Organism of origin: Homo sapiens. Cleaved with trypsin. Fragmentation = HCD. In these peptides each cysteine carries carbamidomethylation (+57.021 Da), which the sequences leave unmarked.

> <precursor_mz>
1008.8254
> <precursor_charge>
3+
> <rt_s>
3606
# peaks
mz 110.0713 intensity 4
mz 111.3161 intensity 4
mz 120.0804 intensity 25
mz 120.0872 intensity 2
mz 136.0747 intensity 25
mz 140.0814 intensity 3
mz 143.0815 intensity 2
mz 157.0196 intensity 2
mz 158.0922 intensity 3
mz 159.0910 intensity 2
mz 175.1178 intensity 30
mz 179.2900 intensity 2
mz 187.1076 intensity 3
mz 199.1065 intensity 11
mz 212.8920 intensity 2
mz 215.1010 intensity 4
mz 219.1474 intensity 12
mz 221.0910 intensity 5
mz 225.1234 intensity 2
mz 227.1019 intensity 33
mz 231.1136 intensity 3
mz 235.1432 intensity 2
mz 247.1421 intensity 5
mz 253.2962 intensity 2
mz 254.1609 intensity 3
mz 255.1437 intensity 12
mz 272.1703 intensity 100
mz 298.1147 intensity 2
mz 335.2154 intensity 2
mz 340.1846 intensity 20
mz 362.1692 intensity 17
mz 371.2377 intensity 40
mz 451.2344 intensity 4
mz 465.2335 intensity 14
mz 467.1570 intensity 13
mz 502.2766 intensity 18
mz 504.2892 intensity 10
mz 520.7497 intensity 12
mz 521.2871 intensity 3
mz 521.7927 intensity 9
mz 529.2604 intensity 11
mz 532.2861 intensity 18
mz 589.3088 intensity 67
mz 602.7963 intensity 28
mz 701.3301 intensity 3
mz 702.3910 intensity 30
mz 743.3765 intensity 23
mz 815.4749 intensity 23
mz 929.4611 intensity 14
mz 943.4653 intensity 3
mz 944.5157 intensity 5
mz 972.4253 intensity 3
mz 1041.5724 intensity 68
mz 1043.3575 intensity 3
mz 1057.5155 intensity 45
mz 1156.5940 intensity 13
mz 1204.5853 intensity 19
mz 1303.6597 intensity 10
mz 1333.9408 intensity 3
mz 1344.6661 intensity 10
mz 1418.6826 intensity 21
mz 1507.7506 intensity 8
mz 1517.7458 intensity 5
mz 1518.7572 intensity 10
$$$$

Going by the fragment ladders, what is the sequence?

A neutral mass of 3023.454 Da follows from the precursor at m/z 1008.8254 with charge 3+.

Take water plus a proton (19.018) as the start and read the y series from the C-terminus:
y1 175.1178: +156.1000 = R
y2 272.1703: +97.0525 = P
y3 371.2377: +99.0674 = V
y4 502.2766: +131.0389 = M
y5 589.3088: +87.0322 = S
y6 702.3910: +113.0822 = L/I
y7 815.4749: +113.0839 = L/I
y8 944.5157: +129.0408 = E
y9 1041.5724: +97.0567 = P
y10 1156.5940: +115.0216 = D
y12 1344.6661: +188.0721 = perhaps G + M, or S + T (order unknown)
Mass difference, last y ion to MH+: 1679.80 = a gap (residues unknown)

b series, N-terminal end first, starting from the mass of a proton (1.007):
b(n) 225.1234: +224.1161 = a gap (residues unknown)
b(n) 532.2861: +307.1627 = a gap (residues unknown)
b(n) 743.3765: +211.0904 = perhaps N + P (order unknown)
b(n) 929.4611: +186.0846 = W
b(n) 1057.5155: +128.0544 = Q
b(n) 1204.5853: +147.0698 = F
b(n) 1303.6597: +99.0744 = V
b(n) 1418.6826: +115.0229 = D
b(n) 1517.7458: +99.0632 = V

Given the precursor mass, the b ion at 1517.7458 and the y ion at 1344.6661 break bonds that are 163.06 apart: Y

These steps get as far as [224.1161 Da][307.1627 Da][211.0904 Da]WQFVDVY[188.0721 Da]DPELLSMVPR, leaving the gaps open. Any L could be I.

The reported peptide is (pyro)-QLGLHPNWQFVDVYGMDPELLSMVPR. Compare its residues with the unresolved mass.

(pyro)-QL accounts for the 224.1161 gap (calc. 224.116).
GLH accounts for the 307.1627 gap (calc. 307.164).
PN accounts for the 211.0904 gap (calc. 211.096).
GM accounts for the 188.0721 gap (calc. 188.062).
The whole peptide comes to 3023.467 Da, against 3023.454 measured.

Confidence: very high
Annotation:
272.1703	y2
1041.5724	y9
589.3088	y5
1057.5155	b9
371.2377	y3
227.1019	internal PE
175.1178	y1
702.3910	y6
602.7963	b10++
136.0747	imm Y
120.0804	imm F
815.4749	y7
743.3765	b7
1418.6826	b12
340.1846	internal PEL
1204.5853	b10
502.2766	y4
532.2861	b5
362.1692	internal FVD
465.2335	b8++
929.4611	b8
467.1570	internal YGMD
1156.5940	y10
219.1474	internal FV-CO
255.1437	y2-NH3
520.7497	b9-NH3++
199.1065	internal PE-CO
529.2604	b9++
1303.6597	b11
504.2892	a5
1344.6661	y12
944.5157	y8
221.0910	internal YG
247.1421	internal FV
1517.7458	b13
215.1010	internal VD
110.0713	imm H
701.3301	b12-NH3++
521.2871	y9++
158.0922	y1-NH3
254.1609	y2-H2O
187.1076	internal VD-CO
231.1136	internal MV
225.1234	b2
159.0910	imm W